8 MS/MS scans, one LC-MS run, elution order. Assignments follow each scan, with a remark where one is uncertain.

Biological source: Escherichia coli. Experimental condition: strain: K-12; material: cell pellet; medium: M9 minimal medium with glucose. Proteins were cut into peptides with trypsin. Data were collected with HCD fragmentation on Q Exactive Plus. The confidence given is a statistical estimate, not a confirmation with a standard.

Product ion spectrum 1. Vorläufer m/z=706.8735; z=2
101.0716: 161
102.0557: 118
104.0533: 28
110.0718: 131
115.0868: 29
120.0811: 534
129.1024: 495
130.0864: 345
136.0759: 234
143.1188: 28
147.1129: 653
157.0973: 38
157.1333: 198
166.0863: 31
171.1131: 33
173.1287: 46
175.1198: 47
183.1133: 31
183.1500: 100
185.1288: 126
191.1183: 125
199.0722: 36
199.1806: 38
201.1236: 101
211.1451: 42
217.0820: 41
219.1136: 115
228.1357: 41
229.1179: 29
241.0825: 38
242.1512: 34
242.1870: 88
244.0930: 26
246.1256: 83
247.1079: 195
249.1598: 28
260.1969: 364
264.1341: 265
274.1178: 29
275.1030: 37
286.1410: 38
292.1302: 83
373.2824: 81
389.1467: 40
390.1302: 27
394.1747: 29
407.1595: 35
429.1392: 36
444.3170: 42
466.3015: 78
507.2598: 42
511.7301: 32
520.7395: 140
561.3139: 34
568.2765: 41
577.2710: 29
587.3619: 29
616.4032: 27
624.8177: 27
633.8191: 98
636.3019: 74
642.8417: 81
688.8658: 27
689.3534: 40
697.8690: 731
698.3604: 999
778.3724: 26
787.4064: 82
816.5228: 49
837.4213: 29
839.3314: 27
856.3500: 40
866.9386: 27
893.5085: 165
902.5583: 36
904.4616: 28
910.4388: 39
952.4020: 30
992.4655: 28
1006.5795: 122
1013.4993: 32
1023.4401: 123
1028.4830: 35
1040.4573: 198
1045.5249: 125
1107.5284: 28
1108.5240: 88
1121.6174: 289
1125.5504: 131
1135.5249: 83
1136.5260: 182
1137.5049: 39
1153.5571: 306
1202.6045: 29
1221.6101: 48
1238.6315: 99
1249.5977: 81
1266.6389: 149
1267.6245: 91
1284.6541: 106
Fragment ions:
m/z 147.1129: y1
m/z 260.1969: y2
m/z 373.2824: y3
m/z 444.3170: y4
m/z 893.5085: y8
m/z 1006.5795: y9
m/z 1121.6174: y10
m/z 561.3139: y10 2+
m/z 642.8417: y11 2+
m/z 292.1302: b2
m/z 407.1595: b3
m/z 856.3500: b7
m/z 1040.4573: b9
m/z 1153.5571: b10
m/z 1266.6389: b11
m/z 129.1024: y1-H2O
m/z 130.0864: y1-NH3
m/z 242.1870: y2-H2O
m/z 274.1178: b2-H2O
m/z 275.1030: b2-NH3
m/z 389.1467: b3-H2O
m/z 390.1302: b3-NH3
m/z 839.3314: b7-NH3
m/z 952.4020: b8-NH3
m/z 1023.4401: b9-NH3
m/z 1136.5260: b10-NH3
m/z 1249.5977: b11-NH3
m/z 101.0716: a1
m/z 264.1341: a2
m/z 1125.5504: a10
m/z 697.8690: p-H2O 2+
m/z 698.3604: p-NH3 2+
m/z 157.1333: internal AI-CO
m/z 185.1288: internal AI
m/z 201.1236: internal DI-CO
m/z 228.1357: internal IN
m/z 229.1179: internal DI
m/z 136.0759: imm. Y
Best hit: QYDINEAIALLK with a sodium ion in place of a proton (+21.982 Da) (unlocalised) [90%]
Observed mass: 1411.732 Da

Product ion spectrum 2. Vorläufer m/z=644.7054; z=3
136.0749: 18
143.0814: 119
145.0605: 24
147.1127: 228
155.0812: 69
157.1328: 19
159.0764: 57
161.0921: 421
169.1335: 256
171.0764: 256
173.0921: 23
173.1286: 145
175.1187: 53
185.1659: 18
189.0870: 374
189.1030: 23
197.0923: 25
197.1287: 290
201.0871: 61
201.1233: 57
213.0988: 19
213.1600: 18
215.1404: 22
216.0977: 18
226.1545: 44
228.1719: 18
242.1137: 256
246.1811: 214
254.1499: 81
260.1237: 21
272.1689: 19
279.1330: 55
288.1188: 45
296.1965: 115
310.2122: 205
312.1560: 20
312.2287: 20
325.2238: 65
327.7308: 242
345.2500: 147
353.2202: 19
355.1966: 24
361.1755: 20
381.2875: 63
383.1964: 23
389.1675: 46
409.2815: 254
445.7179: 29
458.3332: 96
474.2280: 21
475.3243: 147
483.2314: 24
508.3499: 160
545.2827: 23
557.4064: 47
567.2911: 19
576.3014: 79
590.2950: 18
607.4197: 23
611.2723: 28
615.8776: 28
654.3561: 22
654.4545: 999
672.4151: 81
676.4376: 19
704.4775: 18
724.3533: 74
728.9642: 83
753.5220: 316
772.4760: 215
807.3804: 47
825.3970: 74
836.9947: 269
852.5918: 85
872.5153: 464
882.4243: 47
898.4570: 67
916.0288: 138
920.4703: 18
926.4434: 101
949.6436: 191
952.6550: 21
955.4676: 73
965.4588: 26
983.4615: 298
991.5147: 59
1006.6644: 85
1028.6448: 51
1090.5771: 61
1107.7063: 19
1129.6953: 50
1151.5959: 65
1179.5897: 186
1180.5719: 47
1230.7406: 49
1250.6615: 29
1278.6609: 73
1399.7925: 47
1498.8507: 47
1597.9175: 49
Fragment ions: -
Best hit: unidentified
Observed mass: 1931.094 Da

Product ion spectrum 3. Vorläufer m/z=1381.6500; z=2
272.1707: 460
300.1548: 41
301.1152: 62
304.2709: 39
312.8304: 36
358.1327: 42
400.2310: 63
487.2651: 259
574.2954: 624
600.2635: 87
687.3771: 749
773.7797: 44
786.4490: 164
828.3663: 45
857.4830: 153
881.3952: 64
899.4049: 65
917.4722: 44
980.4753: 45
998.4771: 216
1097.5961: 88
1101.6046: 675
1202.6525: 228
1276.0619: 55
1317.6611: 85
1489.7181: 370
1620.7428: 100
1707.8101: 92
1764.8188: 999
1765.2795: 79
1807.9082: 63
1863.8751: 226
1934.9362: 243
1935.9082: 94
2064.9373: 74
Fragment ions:
m/z 272.1707: y2
m/z 400.2310: y3
m/z 487.2651: y4
m/z 574.2954: y5
m/z 687.3771: y6
m/z 786.4490: y7
m/z 857.4830: y8
m/z 1101.6046: y10
m/z 1202.6525: y11
m/z 1317.6611: y12
m/z 1489.7181: y14
m/z 1620.7428: y15
m/z 1707.8101: y16
m/z 1764.8188: y17
m/z 1863.8751: y18
m/z 1934.9362: y19
m/z 828.3663: b8
m/z 899.4049: b9
m/z 998.4771: b10
m/z 881.3952: b9-H2O
m/z 980.4753: b10-H2O
m/z 300.1548: internal LGE
m/z 301.1152: internal N[Deamidated]GQ
Best hit: VLGEN[Deamidated]GQEAVGSMGDDTPFAVLSSQPR [85%]; something else [15%]
Modifications: deamidation on N5
Monoisotopic mass: 2761.2865 Da
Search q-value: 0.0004
Observed mass: 2761.285 Da

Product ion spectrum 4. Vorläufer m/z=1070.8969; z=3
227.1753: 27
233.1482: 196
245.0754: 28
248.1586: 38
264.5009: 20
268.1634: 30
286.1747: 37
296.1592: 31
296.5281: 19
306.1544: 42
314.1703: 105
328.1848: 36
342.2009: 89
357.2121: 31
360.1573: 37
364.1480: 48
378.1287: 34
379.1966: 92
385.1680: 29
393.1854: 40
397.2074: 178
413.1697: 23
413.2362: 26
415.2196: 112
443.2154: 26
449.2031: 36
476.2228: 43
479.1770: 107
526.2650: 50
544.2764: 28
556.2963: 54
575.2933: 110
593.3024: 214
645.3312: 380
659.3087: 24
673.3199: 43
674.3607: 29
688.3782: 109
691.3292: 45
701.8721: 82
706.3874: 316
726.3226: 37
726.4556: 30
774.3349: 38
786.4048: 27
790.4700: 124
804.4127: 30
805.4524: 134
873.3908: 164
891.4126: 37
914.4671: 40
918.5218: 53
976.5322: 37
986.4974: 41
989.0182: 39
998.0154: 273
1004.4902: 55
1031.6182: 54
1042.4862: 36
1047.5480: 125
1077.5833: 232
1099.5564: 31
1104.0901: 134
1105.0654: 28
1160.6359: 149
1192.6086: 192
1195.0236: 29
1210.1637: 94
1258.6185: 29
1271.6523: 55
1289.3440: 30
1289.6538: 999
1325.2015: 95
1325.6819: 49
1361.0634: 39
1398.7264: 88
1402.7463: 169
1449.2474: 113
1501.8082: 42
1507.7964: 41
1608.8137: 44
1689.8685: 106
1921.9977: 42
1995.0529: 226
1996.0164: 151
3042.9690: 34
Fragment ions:
m/z 248.1586: y2
m/z 790.4700: y7
m/z 976.5322: y9
m/z 1077.5833: y10
m/z 1192.6086: y11
m/z 1289.6538: y12
m/z 645.3312: y12 2+
m/z 1402.7463: y13
m/z 701.8721: y13 2+
m/z 1501.8082: y14
m/z 1689.8685: y16
m/z 1995.0529: y19
m/z 998.0154: y19 2+
m/z 1047.5480: y20 2+
m/z 1104.0901: y21 2+
m/z 1160.6359: y22 2+
m/z 1210.1637: y23 2+
m/z 1325.2015: y25 2+
m/z 1398.7264: y26 2+
m/z 1449.2474: y27 2+
m/z 314.1703: b3
m/z 415.2196: b4
m/z 891.4126: b8
m/z 1004.4902: b9
m/z 1608.8137: b15
m/z 1921.9977: b18
m/z 1271.6523: y12-H2O
m/z 989.0182: y19-H2O 2+
m/z 296.1592: b3-H2O
m/z 397.2074: b4-H2O
m/z 544.2764: b5-H2O
m/z 659.3087: b6-H2O
m/z 774.3349: b7-H2O
m/z 873.3908: b8-H2O
m/z 986.4974: b9-H2O
m/z 1099.5564: b10-H2O
m/z 286.1747: a3
m/z 227.1753: internal LL
m/z 268.1634: internal VPA
m/z 306.1544: internal PAH
m/z 328.1848: internal DVL
m/z 364.1480: internal TFD
m/z 378.1287: internal FDD
m/z 385.1680: internal PN[Deamidated]TA
m/z 393.1854: internal PAHS
m/z 443.2154: internal DDVL
m/z 479.1770: internal TFDD
m/z 593.3024: internal PAHSTV
Best hit: EALTFDDVLLVPAHSTVLPN[Deamidated]TADLSTQLTK [99%]
Modifications: deamidation on N20
Monoisotopic mass: 3209.6707 Da
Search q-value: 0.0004
Observed mass: 3209.669 Da

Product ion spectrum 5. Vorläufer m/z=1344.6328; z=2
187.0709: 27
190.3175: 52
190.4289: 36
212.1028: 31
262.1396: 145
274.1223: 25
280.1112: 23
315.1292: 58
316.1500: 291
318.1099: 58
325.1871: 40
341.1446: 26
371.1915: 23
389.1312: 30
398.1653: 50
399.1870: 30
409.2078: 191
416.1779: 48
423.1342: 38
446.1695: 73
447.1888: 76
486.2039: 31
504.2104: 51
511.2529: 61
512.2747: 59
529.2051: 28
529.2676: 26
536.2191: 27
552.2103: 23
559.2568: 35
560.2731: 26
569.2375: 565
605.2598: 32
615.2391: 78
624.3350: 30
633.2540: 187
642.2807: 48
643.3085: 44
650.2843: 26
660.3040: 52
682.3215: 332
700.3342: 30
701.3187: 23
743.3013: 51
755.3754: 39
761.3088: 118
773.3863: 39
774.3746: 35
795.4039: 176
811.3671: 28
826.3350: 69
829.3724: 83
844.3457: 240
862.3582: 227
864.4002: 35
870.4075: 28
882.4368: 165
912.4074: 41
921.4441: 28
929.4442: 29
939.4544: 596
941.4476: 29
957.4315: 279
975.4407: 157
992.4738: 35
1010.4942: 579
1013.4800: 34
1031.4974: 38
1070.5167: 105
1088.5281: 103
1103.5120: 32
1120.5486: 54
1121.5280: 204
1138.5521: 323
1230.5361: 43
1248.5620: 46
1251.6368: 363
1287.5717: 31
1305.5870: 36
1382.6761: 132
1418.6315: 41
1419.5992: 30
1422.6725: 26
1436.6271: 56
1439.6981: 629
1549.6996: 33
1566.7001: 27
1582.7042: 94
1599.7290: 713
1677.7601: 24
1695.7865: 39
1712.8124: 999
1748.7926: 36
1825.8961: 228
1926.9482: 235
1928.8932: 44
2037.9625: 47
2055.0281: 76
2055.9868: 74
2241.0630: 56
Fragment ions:
m/z 262.1396: y2
m/z 409.2078: y3
m/z 569.2375: y4
m/z 682.3215: y5
m/z 795.4039: y6
m/z 882.4368: y7
m/z 939.4544: y8
m/z 1010.4942: y9
m/z 1138.5521: y10
m/z 1251.6368: y11
m/z 1382.6761: y12
m/z 1439.6981: y13
m/z 1599.7290: y14
m/z 1712.8124: y15
m/z 1825.8961: y16
m/z 1926.9482: y17
m/z 2241.0630: y20
m/z 316.1500: b3
m/z 447.1888: b4
m/z 504.2104: b5
m/z 633.2540: b6
m/z 761.3088: b7
m/z 862.3582: b8
m/z 975.4407: b9
m/z 1088.5281: b10
m/z 1248.5620: b11
m/z 1305.5870: b12
m/z 1436.6271: b13
m/z 1549.6996: b14
m/z 1677.7601: b15
m/z 1748.7926: b16
m/z 552.2103: y4-NH3
m/z 921.4441: y8-H2O
m/z 1120.5486: y10-H2O
m/z 1121.5280: y10-NH3
m/z 1422.6725: y13-NH3
m/z 1582.7042: y14-NH3
m/z 1695.7865: y15-NH3
m/z 2037.9625: y18-NH3
m/z 486.2039: b5-H2O
m/z 615.2391: b6-H2O
m/z 743.3013: b7-H2O
m/z 844.3457: b8-H2O
m/z 957.4315: b9-H2O
m/z 1070.5167: b10-H2O
m/z 1230.5361: b11-H2O
m/z 1287.5717: b12-H2O
m/z 1419.5992: b13-NH3
m/z 605.2598: a6
m/z 187.0709: internal GE
m/z 274.1223: internal LC[Carbamidomethyl]
m/z 315.1292: internal GEQ
m/z 318.1099: internal MGE
m/z 416.1779: internal GEQT
m/z 423.1342: internal C[Carbamidomethyl]FD
m/z 446.1695: internal MGEQ
m/z 536.2191: internal LC[Carbamidomethyl]FD
Best hit: SDLMGEQTILC[Carbamidomethyl]GMLQAGSLLC[Carbamidomethyl]FDK via the M+1 peak [99%]
Modifications: carbamidomethylation on C11 and carbamidomethylation on C21
Monoisotopic mass: 2686.2475 Da
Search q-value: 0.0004
Observed mass: 2687.251 Da (M+1 peak)

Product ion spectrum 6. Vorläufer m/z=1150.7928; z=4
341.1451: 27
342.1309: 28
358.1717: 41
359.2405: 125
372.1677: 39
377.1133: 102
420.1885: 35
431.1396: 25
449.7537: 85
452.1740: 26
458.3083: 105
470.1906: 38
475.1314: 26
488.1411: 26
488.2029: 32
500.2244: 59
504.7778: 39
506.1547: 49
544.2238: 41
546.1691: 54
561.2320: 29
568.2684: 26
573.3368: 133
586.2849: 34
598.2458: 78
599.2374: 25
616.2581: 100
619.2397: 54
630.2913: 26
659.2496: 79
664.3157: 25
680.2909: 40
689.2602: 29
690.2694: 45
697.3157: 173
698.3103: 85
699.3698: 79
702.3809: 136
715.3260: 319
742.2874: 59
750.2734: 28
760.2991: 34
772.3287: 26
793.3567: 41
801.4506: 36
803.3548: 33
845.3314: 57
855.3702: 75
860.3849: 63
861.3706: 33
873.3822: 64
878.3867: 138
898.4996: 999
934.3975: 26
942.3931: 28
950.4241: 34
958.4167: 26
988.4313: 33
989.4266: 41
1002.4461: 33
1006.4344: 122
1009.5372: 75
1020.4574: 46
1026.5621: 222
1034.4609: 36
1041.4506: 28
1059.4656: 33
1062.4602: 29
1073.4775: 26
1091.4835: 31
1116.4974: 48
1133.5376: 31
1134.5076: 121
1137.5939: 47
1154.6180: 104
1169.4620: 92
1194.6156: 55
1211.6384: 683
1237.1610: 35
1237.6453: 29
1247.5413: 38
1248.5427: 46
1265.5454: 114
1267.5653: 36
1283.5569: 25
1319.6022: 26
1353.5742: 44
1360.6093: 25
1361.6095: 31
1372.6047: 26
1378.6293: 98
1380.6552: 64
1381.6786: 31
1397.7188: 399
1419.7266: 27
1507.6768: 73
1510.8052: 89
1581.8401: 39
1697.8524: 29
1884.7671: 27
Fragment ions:
m/z 359.2405: y3
m/z 458.3083: y4
m/z 573.3368: y5
m/z 702.3809: y6
m/z 801.4506: y7
m/z 898.4996: y8
m/z 449.7537: y8 2+
m/z 1026.5621: y9
m/z 1154.6180: y10
m/z 1211.6384: y11
m/z 1397.7188: y12
m/z 699.3698: y12 2+
m/z 1510.8052: y13
m/z 1581.8401: y14
m/z 488.2029: b4
m/z 616.2581: b5
m/z 715.3260: b6
m/z 878.3867: b7
m/z 1134.5076: b9
m/z 1265.5454: b10
m/z 1378.6293: b11
m/z 1507.6768: b12
m/z 1009.5372: y9-NH3
m/z 504.7778: y9-H2O 2+
m/z 1137.5939: y10-NH3
m/z 1194.6156: y11-NH3
m/z 342.1309: b3-H2O
m/z 470.1906: b4-H2O
m/z 598.2458: b5-H2O
m/z 599.2374: b5-NH3
m/z 697.3157: b6-H2O
m/z 860.3849: b7-H2O
m/z 861.3706: b7-NH3
m/z 988.4313: b8-H2O
m/z 989.4266: b8-NH3
m/z 1116.4974: b9-H2O
m/z 1247.5413: b10-H2O
m/z 1361.6095: b11-NH3
m/z 358.1717: internal TQQ
m/z 372.1677: internal WGQ
m/z 377.1133: internal C[Carbamidomethyl]TD
m/z 420.1885: internal YQQ
m/z 431.1396: internal DEDA
m/z 475.1314: internal DDED
m/z 500.2244: internal WGQQ
m/z 506.1547: internal EC[Carbamidomethyl]TD
m/z 1248.5427: b10-H2O iso1
Best hit: EETQQVYQQMLEC[Carbamidomethyl]TDIAFLTLDDEDALWGQQPVEDVIAR via the M+3 peak [99%]
Modifications: carbamidomethylation on C13
Monoisotopic mass: 4596.1312 Da
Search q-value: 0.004
Observed mass: 4599.142 Da (M+3 peak)

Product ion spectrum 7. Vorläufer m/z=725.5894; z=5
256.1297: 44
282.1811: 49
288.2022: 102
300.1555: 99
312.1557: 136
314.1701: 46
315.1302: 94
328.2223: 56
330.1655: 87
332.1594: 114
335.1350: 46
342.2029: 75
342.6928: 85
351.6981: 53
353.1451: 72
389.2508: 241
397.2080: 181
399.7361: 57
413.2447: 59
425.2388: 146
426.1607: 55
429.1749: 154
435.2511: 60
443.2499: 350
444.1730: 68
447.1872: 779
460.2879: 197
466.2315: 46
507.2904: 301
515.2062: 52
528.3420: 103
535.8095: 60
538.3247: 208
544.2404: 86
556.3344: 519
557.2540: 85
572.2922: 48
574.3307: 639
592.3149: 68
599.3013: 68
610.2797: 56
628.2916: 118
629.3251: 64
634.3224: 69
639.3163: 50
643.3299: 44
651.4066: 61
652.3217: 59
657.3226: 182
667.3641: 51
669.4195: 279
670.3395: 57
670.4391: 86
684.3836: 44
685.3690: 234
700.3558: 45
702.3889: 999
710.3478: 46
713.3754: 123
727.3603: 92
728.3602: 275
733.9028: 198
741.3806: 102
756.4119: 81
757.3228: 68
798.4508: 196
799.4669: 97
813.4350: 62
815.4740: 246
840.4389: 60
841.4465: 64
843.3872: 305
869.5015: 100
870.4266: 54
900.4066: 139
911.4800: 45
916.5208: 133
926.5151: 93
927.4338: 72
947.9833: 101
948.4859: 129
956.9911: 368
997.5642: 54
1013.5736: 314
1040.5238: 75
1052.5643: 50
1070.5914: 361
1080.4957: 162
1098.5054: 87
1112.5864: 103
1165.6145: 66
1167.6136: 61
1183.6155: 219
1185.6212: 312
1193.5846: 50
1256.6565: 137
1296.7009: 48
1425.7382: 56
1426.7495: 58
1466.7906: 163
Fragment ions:
m/z 288.2022: y2
m/z 389.2508: y3
m/z 460.2879: y4
m/z 574.3307: y5
m/z 702.3889: y6
m/z 351.6981: y6 2+
m/z 815.4740: y7
m/z 916.5208: y8
m/z 1013.5736: y9
m/z 507.2904: y9 2+
m/z 1070.5914: y10
m/z 1185.6212: y11
m/z 1256.6565: y12
m/z 685.3690: y13 2+
m/z 1466.7906: y14
m/z 733.9028: y14 2+
m/z 956.9911: y18 2+
m/z 342.2029: b3
m/z 443.2499: b4
m/z 556.3344: b5
m/z 669.4195: b6
m/z 798.4508: b7
m/z 869.5015: b8
m/z 926.5151: b9
m/z 997.5642: b10
m/z 1112.5864: b11
m/z 1183.6155: b12
m/z 1296.7009: b13
m/z 1425.7382: b14
m/z 684.3836: y6-H2O
m/z 342.6928: y6-H2O 2+
m/z 1167.6136: y11-H2O
m/z 947.9833: y18-H2O 2+
m/z 948.4859: y18-NH3 2+
m/z 425.2388: b4-H2O
m/z 538.3247: b5-H2O
m/z 651.4066: b6-H2O
m/z 1165.6145: b12-H2O
m/z 528.3420: a5
m/z 256.1297: internal GPT
m/z 282.1811: internal PLA
m/z 300.1555: internal DAL
m/z 312.1557: internal IDT-H2O
m/z 314.1701: internal IEA
m/z 315.1302: internal AGAD
m/z 328.2223: internal TLI
m/z 330.1655: internal IDT
m/z 332.1594: internal PFS
m/z 397.2080: internal DPLA
m/z 447.1872: internal PFSD
m/z 544.2404: internal PFSDP
m/z 657.3226: internal PFSDPL
m/z 1426.7495: b14 iso1
Best hit: IIDTLIEAGADALELGIPFSDPLADGPTIQNATLR via the M+3 peak [99%]
Modifications: none
Monoisotopic mass: 3619.8985 Da
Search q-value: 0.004
Observed mass: 3622.911 Da (M+3 peak)

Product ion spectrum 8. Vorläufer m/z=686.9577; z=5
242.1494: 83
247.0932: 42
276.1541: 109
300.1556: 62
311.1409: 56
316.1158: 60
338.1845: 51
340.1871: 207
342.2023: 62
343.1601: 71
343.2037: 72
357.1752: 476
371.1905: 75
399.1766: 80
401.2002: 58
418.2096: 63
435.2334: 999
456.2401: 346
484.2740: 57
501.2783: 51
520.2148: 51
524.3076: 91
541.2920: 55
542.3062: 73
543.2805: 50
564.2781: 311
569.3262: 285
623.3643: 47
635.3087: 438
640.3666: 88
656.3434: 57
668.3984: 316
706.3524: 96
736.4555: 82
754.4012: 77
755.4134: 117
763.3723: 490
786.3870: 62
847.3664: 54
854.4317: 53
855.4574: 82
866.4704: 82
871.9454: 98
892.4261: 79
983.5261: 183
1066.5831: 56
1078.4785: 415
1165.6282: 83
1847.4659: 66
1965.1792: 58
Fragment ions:
m/z 338.1845: y2
m/z 435.2334: y3
m/z 564.2781: y4
m/z 635.3087: y5
m/z 706.3524: y6
m/z 763.3723: y7
m/z 892.4261: y8
m/z 1078.4785: y10
m/z 357.1752: b3
m/z 456.2401: b4
m/z 569.3262: b5
m/z 668.3984: b6
m/z 418.2096: y3-NH3
m/z 866.4704: b8-H2O
m/z 1066.5831: b10-H2O
m/z 242.1494: internal IQ
m/z 300.1556: internal VEA
m/z 316.1158: internal GEE
m/z 340.1871: internal PEL
m/z 401.2002: internal VEAT
m/z 524.3076: internal PELLA
Best hit: DIQVLVSELSMVEATPELLALVGEEGAAEPYR via the M+2 peak [90%]
Modifications: none
Monoisotopic mass: 3427.7433 Da
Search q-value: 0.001
Observed mass: 3429.752 Da (M+2 peak)